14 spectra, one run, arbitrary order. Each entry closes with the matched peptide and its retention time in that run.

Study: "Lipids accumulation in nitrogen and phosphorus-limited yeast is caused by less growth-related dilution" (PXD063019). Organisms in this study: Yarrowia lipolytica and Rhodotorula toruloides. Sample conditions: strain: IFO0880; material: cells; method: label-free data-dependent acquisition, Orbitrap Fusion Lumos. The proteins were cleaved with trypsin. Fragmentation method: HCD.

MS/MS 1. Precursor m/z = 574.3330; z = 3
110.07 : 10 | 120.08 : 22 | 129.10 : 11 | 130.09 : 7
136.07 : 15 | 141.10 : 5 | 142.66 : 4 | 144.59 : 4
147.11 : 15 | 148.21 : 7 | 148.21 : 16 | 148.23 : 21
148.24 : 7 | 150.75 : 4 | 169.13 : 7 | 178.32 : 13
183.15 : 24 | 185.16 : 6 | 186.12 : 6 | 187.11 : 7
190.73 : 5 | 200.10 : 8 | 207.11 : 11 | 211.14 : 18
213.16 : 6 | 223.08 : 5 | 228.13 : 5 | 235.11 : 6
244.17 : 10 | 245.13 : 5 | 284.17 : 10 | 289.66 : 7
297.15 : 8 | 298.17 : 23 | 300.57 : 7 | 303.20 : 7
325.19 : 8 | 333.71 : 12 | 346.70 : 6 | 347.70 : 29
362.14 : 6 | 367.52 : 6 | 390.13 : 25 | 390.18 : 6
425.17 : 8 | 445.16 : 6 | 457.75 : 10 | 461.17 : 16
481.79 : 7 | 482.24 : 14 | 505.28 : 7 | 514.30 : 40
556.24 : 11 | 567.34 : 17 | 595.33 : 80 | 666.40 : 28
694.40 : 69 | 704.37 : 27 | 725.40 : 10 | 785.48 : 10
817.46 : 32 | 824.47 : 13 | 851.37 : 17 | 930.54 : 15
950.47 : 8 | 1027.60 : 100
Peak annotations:
1027.60,y10
595.33,b6
694.40,b7
514.30,y10++
817.46,y8
347.70,b7++
666.40,a7
704.37,y7
183.15,int(PL-CO)
298.17,b6++
211.14,int(PL)
567.34,a6
930.54,y9
147.11,y1
482.24,b5
129.10,y1-H2O
200.10,int(AQ)
130.09,y1-NH3
303.20,y3
289.66,b6-NH3++
505.28,y5
187.11,y2-NH3
213.16,int(LV)
186.12,y2-H2O
185.16,int(LV-CO)
228.13,int(NL)
What it could be: {"GRPGNLVPLLAQMAVGK": "99%"}
tR = 78.8 min

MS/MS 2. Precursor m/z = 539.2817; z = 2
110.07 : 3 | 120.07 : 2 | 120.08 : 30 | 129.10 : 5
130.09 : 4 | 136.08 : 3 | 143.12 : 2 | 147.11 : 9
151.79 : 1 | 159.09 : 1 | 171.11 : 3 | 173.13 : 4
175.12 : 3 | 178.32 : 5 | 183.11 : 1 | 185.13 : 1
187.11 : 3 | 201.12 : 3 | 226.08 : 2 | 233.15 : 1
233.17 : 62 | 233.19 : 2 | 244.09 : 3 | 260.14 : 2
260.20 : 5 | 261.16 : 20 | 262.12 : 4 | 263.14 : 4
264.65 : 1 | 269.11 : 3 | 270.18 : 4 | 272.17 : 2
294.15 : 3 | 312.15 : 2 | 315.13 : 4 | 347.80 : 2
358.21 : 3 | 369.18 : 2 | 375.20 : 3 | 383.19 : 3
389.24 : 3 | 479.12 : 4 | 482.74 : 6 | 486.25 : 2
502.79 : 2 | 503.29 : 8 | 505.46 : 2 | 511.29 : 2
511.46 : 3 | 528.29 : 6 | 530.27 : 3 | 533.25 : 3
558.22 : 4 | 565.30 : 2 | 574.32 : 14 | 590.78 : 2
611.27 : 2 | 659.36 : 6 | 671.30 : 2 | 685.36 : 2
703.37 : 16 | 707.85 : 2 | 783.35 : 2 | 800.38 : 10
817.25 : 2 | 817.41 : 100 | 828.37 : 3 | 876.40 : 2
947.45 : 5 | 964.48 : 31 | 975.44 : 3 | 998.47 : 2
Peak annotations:
817.41,y7
233.17,a2
964.48,y8
120.08,immonium F
261.16,b2
703.37,y6
574.32,y5
800.38,y7-NH3
147.11,y1
503.29,y4
482.74,y8++
260.20,y2
947.45,y8-NH3
129.10,y1-H2O
130.09,y1-NH3
262.12,int(FN)
315.13,int(NEA)
389.24,y3
244.09,int(NE)
375.20,b3
685.36,y6-H2O
226.08,int(NE-H2O)
What it could be: {"LFNEANELK": "99%"}
tR = 43.8 min

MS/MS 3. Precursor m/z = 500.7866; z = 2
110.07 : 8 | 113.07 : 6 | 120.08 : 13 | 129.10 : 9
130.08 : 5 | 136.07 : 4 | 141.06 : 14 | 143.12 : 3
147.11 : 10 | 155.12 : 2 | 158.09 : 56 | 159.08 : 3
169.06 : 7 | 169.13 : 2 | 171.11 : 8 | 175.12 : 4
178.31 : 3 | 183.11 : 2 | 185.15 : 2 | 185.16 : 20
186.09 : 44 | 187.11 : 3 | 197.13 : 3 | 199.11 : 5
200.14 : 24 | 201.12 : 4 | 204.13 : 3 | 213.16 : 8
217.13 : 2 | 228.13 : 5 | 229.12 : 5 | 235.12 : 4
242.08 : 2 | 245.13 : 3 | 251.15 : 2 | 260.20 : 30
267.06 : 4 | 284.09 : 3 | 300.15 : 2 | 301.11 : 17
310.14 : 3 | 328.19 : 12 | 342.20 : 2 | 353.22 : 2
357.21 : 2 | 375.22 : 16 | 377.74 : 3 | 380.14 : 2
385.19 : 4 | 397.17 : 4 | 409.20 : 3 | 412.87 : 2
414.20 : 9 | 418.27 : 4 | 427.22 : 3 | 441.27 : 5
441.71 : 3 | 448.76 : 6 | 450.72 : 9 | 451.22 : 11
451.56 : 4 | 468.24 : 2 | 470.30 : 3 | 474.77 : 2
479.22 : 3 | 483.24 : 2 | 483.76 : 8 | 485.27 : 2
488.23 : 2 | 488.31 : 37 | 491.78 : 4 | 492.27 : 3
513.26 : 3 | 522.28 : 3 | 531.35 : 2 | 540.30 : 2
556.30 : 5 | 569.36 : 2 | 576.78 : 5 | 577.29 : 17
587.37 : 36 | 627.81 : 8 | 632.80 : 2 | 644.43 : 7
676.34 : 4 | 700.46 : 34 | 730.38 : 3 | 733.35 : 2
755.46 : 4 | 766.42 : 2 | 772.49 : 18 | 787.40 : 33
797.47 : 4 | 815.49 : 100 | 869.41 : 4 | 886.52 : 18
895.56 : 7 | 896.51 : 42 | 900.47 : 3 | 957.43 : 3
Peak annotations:
815.49,y7
158.09,a2
186.09,b2
488.31,y4
587.37,y5
700.46,y6
260.20,y2
185.16,int(LV-CO)
886.52,y8
301.11,b3
375.22,y3
328.19,int(DLV)
147.11,y1
129.10,y1-H2O
414.20,b4
213.16,int(LV)
169.06,b2-NH3
229.12,int(DL)
130.08,y1-NH3
441.27,int(DLVL)
797.47,y7-H2O
491.78,parent-H2O++
397.17,b4-NH3
201.12,int(DL-CO)
284.09,b3-NH3
492.27,parent-NH3++
513.26,b5
470.30,y4-H2O
357.21,y3-H2O
300.15,int(ADL)
569.36,y5-H2O
342.20,int(LDL)
485.27,a5
What it could be: {"NADLVLDLK": "99%"}
tR = 61.9 min

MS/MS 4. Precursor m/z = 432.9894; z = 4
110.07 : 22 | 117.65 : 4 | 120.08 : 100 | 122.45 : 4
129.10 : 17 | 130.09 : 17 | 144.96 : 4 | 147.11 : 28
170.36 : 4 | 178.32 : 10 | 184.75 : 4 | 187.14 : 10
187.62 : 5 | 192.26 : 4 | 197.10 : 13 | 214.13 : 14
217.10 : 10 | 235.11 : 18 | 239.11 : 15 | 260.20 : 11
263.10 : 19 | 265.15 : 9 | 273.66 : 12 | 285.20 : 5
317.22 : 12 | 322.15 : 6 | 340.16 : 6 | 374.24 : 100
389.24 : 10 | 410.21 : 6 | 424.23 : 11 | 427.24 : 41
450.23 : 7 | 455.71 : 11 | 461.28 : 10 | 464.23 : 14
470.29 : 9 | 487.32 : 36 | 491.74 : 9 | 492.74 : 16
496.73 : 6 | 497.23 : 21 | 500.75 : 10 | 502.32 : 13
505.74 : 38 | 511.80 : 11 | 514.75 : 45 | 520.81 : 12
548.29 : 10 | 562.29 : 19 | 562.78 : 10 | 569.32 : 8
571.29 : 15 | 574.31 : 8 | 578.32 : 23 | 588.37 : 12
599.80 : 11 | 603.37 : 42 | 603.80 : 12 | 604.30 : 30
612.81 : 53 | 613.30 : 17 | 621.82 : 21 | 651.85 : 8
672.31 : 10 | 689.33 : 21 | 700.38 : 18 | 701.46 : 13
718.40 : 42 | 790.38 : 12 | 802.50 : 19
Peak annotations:
120.08,immonium F
374.24,y4
612.81,b11-H2O++
514.75,b9++
427.24,b4
505.74,b9-H2O++
487.32,y5
147.11,y1
578.32,y11++
110.07,immonium H
621.82,b11++
689.33,b6
562.29,b10-H2O++
802.50,y8
613.30,b11-NH3++
129.10,y1-H2O
130.09,y1-NH3
571.29,b10++
239.11,int(TH)
214.13,b2
464.23,b8++
197.10,b2-NH3
701.46,y7
588.37,y6
790.38,b7
317.22,y3
520.81,y10++
260.20,y2
455.71,b8-NH3++
511.80,y10-H2O++
461.28,y9-H2O++
672.31,b6-NH3
562.78,b10-NH3++
470.29,y9++
574.31,b5
651.85,y12++
569.32,y11-H2O++
322.15,int(THT-H2O)
340.16,int(THT)
410.21,b4-NH3
285.20,a3
187.62,y4++
What it could be: {"GRVNFDTHTITLGGLK": "99%"}
Another precursor seems to contribute: FDTLIEK/2 at m/z 433.24, with b2 263.10, y3 389.24, y4 502.32, y5 603.37, y6 718.40
tR = 55.9 min

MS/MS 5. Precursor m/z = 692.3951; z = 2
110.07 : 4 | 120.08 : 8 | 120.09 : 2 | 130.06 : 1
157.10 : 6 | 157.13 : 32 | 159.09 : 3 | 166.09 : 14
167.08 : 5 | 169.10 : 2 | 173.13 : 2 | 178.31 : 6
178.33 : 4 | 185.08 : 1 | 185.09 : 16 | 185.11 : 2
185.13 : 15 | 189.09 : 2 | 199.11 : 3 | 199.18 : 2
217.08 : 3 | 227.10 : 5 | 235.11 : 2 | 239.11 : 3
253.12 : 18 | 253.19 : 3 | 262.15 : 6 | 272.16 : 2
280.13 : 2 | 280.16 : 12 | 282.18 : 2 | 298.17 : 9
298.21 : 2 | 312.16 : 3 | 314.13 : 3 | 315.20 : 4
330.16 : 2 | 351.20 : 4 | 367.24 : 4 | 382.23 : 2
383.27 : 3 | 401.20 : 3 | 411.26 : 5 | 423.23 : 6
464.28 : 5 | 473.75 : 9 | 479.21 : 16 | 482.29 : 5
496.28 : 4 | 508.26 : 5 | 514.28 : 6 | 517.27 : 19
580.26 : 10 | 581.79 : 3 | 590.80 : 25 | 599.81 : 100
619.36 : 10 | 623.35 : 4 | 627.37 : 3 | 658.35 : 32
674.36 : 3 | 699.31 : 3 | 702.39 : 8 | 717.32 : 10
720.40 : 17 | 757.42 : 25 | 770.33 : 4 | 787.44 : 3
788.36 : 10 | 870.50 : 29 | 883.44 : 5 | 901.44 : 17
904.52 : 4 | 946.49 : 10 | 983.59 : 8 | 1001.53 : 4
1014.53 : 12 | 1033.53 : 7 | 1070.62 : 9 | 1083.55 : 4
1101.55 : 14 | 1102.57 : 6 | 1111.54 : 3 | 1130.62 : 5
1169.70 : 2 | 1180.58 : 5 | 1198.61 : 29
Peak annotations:
658.35,y6
157.13,a2
870.50,y8
757.42,y7
185.13,b2
1070.62,y10
983.59,y9
514.28,b5
262.15,y2
496.28,b5-H2O
627.37,b6
401.20,b4
312.16,int(LES-H2O)
282.18,int(PAI)
330.16,int(LES)
What it could be: {"ALESLIVPAIDSR": "99%"}
tR = 75.7 min

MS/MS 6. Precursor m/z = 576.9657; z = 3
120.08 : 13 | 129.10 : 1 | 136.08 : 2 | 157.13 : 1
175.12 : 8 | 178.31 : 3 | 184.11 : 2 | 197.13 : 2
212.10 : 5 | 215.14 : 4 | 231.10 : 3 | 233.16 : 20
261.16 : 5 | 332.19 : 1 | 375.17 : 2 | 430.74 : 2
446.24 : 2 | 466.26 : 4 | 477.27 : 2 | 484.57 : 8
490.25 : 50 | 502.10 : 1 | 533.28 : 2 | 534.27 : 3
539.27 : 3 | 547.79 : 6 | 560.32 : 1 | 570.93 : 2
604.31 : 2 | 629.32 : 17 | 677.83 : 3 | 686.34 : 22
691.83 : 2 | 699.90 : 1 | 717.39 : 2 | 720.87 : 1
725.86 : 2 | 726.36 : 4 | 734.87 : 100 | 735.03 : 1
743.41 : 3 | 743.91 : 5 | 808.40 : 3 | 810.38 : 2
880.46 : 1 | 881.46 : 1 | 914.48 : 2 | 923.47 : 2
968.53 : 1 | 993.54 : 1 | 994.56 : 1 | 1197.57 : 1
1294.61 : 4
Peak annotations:
734.87,y12++
490.25,y12+++
686.34,y11++
233.16,a2
629.32,y10++
120.08,immonium F
175.12,y1
547.79,y9++
212.10,int(PN)
261.16,b2
466.26,y8++
726.36,y12-NH3++
677.83,y11-NH3++
539.27,y9-NH3++
534.27,y4
808.40,y13++
136.08,immonium Y
914.48,y8-NH3
430.74,y7++
725.86,y12-H2O++
184.11,int(PN-CO)
375.17,int(PNY)
What it could be: {"LFPNYYAGIRPFDR": "99%"}
tR = 68.5 min

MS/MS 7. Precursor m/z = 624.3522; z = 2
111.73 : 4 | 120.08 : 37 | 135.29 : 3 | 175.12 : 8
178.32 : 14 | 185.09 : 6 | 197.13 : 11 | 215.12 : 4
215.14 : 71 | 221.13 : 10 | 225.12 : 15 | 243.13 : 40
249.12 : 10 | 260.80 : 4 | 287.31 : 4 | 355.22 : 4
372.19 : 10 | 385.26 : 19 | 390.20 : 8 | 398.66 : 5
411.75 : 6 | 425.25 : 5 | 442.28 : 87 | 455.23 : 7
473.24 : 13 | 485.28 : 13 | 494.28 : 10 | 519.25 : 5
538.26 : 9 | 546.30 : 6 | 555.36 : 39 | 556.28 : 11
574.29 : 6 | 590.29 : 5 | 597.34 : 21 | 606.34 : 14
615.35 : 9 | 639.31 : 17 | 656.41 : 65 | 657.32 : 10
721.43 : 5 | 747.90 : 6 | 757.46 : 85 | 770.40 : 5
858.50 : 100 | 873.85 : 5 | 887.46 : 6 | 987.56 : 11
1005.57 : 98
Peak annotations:
858.50,y8
1005.57,y9
442.28,y4
757.46,y7
215.14,a2
656.41,y6
243.13,b2
555.36,y5
120.08,immonium F
385.26,y3
225.12,b2-H2O
473.24,b4-H2O
987.56,y9-H2O
221.13,int(FT-CO)
372.19,b3-H2O
249.12,int(FT)
494.28,y9-H2O++
615.35,parent-H2O++
390.20,b3
175.12,y1
574.29,b5-H2O
425.25,y4-NH3
What it could be: {"ELFTTTIGPIR": "99%"}
tR = 69.2 min

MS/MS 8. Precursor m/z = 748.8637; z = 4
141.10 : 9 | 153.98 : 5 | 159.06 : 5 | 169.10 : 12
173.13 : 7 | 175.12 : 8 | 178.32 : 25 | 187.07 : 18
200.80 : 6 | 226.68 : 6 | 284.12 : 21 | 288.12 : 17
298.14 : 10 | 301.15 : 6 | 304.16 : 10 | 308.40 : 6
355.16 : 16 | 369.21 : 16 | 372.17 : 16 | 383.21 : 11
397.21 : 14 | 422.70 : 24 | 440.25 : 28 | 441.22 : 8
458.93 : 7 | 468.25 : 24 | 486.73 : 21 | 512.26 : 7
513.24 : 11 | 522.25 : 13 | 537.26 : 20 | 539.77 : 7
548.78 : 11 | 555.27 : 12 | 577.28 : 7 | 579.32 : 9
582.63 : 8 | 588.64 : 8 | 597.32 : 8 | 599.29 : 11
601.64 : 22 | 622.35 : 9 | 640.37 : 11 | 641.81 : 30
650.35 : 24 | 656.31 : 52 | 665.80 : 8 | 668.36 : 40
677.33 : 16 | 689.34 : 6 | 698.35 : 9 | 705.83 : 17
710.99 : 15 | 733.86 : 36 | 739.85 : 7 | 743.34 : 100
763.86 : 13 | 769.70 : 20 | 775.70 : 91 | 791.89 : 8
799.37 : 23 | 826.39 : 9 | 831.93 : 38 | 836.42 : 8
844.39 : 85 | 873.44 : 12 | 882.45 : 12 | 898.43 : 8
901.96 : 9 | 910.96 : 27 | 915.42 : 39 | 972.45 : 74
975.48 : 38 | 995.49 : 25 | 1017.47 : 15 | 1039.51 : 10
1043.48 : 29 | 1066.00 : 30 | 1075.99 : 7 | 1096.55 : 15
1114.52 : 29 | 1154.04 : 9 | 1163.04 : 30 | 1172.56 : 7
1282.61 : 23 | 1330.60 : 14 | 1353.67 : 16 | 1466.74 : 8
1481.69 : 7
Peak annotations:
743.34,y7
775.70,y24+++
844.39,y8
972.45,y10
656.31,y6
668.36,b7
915.42,y9
975.48,b20++
831.93,b17++
733.86,b15++
1163.04,y24++
1066.00,y22++
1043.48,y11
1114.52,y23++
440.25,a5
910.96,b19++
422.70,y8++
468.25,b5
650.35,b7-H2O
799.37,y17++
486.73,y10++
284.12,int(PEG)
537.26,b6-H2O
187.07,int(EG)
288.12,int(TGE)
355.16,b4
372.17,y7++
369.21,int(APVT)
1017.47,y21++
710.99,y22+++
397.21,int(PEGI)
1330.60,y14
763.86,y16++
522.25,y11++
169.10,b2
555.27,b6
873.44,b18-H2O++
882.45,b18++
599.29,y5
640.37,a7
513.24,y11-H2O++
298.14,b3
304.16,y2
1039.51,b22++
698.35,b14++
901.96,b19-H2O++
1154.04,y24-H2O++
141.10,a2
826.39,y8-H2O
175.12,y1
441.22,y3
597.32,b12++
665.80,y14++
1466.74,b15
512.26,y4
689.34,b14-H2O++
301.15,int(AGAT)
What it could be: {"APEGISLPPPPHSDAPVTGEAGATSGSAHER": "85%", "PAEGISLPPPPHSDAPVTGEAGATSGSAHER": "15%"}
Two adjacent residues could be the other way round.
tR = 49.8 min

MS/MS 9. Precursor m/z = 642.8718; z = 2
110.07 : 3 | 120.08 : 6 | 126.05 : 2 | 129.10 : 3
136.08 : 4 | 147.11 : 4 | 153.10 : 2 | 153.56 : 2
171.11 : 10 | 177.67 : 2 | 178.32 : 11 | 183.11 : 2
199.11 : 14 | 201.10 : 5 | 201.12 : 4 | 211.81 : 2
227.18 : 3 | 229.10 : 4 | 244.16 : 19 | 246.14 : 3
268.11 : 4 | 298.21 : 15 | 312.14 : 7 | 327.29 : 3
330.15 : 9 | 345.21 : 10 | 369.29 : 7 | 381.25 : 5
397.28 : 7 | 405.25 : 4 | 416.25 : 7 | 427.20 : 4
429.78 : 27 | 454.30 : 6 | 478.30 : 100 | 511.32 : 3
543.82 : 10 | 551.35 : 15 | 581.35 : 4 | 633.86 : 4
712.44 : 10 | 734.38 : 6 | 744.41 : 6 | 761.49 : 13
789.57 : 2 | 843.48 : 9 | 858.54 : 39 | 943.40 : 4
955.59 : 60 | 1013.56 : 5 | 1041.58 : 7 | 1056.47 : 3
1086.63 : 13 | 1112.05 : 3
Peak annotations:
478.30,y9++
955.59,y9
858.54,y8
429.78,y8++
244.16,y2
551.35,y5
199.11,b2
1086.63,y10
761.49,y7
171.11,a2
543.82,y10++
330.15,b3
312.14,b3-H2O
1041.58,b10
734.38,b7
454.30,y4
201.10,int(PM-CO)
381.25,y7++
147.11,y1
427.20,b4
229.10,int(PM)
633.86,parent-H2O++
405.25,int(PPPL)
129.10,y1-H2O
What it could be: {"TPMPPPLPPLPK": "99%"}
tR = 70.7 min

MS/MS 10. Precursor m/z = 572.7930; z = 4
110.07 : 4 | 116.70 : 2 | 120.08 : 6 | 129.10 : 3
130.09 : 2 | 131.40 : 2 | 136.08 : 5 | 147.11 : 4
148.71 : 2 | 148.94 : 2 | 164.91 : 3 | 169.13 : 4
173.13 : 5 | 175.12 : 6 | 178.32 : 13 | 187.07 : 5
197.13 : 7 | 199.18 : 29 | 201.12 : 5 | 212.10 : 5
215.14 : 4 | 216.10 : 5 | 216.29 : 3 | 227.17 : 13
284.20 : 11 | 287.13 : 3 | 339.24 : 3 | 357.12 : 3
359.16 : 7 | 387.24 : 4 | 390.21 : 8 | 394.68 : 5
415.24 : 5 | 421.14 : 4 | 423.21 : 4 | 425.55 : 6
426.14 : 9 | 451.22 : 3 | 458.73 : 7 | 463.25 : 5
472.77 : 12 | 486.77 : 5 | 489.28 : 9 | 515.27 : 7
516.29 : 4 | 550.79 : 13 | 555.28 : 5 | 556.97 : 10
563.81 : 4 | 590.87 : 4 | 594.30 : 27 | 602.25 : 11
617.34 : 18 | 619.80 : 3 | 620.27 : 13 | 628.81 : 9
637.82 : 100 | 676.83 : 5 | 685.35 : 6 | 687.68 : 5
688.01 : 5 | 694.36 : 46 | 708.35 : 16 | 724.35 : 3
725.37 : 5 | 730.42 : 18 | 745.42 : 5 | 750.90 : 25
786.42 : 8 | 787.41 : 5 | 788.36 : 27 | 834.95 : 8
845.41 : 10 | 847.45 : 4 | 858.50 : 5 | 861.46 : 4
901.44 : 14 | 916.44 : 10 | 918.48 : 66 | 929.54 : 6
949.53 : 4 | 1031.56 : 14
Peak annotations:
637.82,y12++
694.36,y13++
594.30,y11++
788.36,b8
750.90,y14++
708.35,y6
901.44,b9
550.79,y10++
620.27,b6
602.25,b6-H2O
556.97,y16+++
916.44,y8
845.41,y7
628.81,y12-H2O++
786.42,y15++
834.95,y16++
515.27,y9++
458.73,y8++
425.55,y12+++
175.12,y1
120.08,immonium F
685.35,y13-H2O++
725.37,y21+++
212.10,b2
201.12,int(LS)
173.13,int(LS-CO)
110.07,immonium H
423.21,y7++
What it could be: {"NPSSSFPALLSSALAHHTSHAR": "99%"}
Another precursor seems to contribute: LLGMLQVSGAR/2 at m/z 572.83, with b2 227.17, b3 284.20, y4 390.21, b4 415.24, y5 489.28, y6 617.34, y7 730.42, y8 861.46, y9 918.48, y10 1031.56
tR = 63.0 min

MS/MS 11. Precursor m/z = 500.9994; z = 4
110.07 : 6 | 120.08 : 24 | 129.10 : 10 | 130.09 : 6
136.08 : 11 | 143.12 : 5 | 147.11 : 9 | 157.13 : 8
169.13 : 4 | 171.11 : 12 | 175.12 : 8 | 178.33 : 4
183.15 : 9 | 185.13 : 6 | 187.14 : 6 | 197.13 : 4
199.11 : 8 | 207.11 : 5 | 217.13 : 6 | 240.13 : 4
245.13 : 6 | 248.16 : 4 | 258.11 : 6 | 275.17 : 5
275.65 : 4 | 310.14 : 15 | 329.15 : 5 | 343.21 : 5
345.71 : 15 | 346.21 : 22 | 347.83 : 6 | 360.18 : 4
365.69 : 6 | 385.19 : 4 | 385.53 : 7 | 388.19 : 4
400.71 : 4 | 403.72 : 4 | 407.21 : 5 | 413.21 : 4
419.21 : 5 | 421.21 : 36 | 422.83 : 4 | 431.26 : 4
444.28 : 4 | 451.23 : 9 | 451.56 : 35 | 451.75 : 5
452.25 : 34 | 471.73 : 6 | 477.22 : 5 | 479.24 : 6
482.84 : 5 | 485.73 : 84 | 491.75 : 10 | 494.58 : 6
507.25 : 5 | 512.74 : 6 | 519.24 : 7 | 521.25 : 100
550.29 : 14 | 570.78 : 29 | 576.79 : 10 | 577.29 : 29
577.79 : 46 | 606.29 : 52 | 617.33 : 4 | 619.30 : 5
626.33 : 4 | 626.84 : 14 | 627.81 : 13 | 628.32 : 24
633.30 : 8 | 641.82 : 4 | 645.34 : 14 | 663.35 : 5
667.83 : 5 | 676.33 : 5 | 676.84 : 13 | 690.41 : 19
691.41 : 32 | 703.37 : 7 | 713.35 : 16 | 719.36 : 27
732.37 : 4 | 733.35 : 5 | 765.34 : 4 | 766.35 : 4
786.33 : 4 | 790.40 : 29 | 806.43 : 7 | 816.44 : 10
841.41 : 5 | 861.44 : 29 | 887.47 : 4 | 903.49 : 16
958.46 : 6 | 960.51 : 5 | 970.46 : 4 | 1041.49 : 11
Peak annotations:
521.25,b9++
485.73,b8++
421.21,b7++
790.40,y7
861.44,y8
570.78,b10++
719.36,y6
713.35,b6
550.29,b5
136.08,immonium Y
1041.49,b9
129.10,y1-H2O
147.11,y1
633.30,b12-NH3++
519.24,y4
110.07,immonium H
347.83,b9+++
512.74,b9-NH3++
130.09,y1-NH3
329.15,int(QEA)
960.51,y9
841.41,b7
477.22,b8-NH3++
275.17,y2
970.46,b8
275.65,b5++
360.18,y6++
641.82,b12++
What it could be: {"RHNAAYQEAVAALSDEQK": "99%"}
tR = 43.7 min

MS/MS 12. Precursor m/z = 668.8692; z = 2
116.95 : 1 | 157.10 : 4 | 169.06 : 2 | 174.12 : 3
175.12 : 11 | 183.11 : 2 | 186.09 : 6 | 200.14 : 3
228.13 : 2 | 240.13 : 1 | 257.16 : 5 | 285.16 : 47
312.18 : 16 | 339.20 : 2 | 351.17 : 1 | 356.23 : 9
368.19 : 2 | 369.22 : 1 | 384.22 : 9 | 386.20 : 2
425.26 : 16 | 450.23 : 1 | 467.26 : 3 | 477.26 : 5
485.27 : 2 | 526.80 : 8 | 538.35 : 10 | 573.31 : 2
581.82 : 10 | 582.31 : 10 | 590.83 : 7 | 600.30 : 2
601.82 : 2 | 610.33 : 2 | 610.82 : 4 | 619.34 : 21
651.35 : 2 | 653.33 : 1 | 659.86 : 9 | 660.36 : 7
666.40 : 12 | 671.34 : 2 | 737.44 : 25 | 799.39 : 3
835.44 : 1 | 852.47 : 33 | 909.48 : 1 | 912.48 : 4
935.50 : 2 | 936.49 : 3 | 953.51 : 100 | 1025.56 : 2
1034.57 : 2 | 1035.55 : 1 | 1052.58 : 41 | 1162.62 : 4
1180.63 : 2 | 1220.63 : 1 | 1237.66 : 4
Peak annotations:
953.51,y8
285.16,b3
1052.58,y9
852.47,y7
737.44,y6
619.34,y11++
312.18,y2
425.26,y3
666.40,y5
175.12,y1
582.31,y10-NH3++
581.82,b11++
538.35,y4
356.23,a4
384.22,b4
659.86,parent-H2O++
526.80,y9++
660.36,parent-NH3++
590.83,y10++
186.09,int(GQ)
477.26,y8++
257.16,a3
1237.66,y11
1162.62,b11
157.10,b2
610.82,y11-NH3++
912.48,b9
799.39,b8
200.14,int(QV-CO)
467.26,b5-H2O
936.49,y8-NH3
600.30,b6
610.33,y11-H2O++
1025.56,b10
386.20,int(GQVT)
485.27,b5
1180.63,y10
935.50,y8-H2O
228.13,int(QV)
671.34,b7
1034.57,y9-H2O
1220.63,y11-NH3
835.44,y7-NH3
1035.55,y9-NH3
653.33,b7-H2O
369.22,y6++
What it could be: {"VGQVTDAQIIHR": "99%"}
tR = 36.0 min

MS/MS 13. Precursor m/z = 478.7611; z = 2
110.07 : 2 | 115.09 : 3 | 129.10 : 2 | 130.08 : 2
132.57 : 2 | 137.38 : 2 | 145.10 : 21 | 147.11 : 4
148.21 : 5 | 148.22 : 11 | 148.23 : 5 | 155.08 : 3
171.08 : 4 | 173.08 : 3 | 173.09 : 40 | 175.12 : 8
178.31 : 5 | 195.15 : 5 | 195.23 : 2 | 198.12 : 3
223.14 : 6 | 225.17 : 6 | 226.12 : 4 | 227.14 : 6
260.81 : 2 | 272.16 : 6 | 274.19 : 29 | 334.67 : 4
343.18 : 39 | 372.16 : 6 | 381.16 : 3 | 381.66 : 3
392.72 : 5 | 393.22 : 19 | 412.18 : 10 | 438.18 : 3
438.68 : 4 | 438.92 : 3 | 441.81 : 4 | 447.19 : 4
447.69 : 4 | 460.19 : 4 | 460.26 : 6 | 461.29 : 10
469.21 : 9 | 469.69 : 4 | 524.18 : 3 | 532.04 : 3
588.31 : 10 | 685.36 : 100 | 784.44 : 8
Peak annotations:
685.36,y6
173.09,b2
343.18,y6++
274.19,y2
145.10,a2
588.31,y5
412.18,int(PQAD)
784.44,y7
175.12,y1
272.16,b3
460.26,y4
392.72,y7++
226.12,int(PQ)
334.67,y6-NH3++
198.12,int(PQ-CO)
155.08,b2-H2O
What it could be: {"TAVPQADVR": "99%"}
tR = 27.1 min

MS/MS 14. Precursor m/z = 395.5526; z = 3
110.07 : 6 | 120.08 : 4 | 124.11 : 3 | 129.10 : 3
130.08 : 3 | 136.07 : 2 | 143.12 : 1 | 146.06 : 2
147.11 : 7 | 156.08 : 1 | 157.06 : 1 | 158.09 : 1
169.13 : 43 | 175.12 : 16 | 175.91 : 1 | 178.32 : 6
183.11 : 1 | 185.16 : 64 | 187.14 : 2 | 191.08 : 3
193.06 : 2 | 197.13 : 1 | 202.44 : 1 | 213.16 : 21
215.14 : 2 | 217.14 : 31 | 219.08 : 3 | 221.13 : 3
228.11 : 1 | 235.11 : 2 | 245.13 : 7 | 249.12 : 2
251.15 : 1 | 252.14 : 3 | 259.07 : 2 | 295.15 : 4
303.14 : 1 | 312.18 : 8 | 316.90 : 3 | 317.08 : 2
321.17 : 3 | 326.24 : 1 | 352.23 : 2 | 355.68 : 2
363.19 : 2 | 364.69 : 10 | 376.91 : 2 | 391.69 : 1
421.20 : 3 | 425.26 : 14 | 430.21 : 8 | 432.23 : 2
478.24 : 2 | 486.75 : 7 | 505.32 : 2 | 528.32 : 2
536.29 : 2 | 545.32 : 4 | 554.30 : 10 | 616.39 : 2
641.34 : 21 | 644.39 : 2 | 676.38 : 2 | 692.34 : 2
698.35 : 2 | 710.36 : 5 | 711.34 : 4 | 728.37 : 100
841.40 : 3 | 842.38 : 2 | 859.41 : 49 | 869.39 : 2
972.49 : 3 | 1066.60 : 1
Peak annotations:
728.37,y6
185.16,a2
859.41,y7
217.14,int(LM-CO)
641.34,y5
213.16,b2
175.12,y1
425.26,y3
364.69,y6++
554.30,y4
312.18,y2
430.21,y7++
486.75,y8++
245.13,int(LM)
110.07,immonium H
710.36,y6-H2O
295.15,y2-NH3
711.34,y6-NH3
321.17,y5++
841.40,y7-H2O
191.08,int(MS-CO)
219.08,int(MS)
421.20,y7-H2O++
972.49,y8
536.29,y9++
355.68,y6-H2O++
842.38,y7-NH3
478.24,y8-NH3++
158.09,y1-NH3
251.15,int(LH)
326.24,b3
What it could be: {"IVLMSSELHR": "99%"}
tR = 45.6 min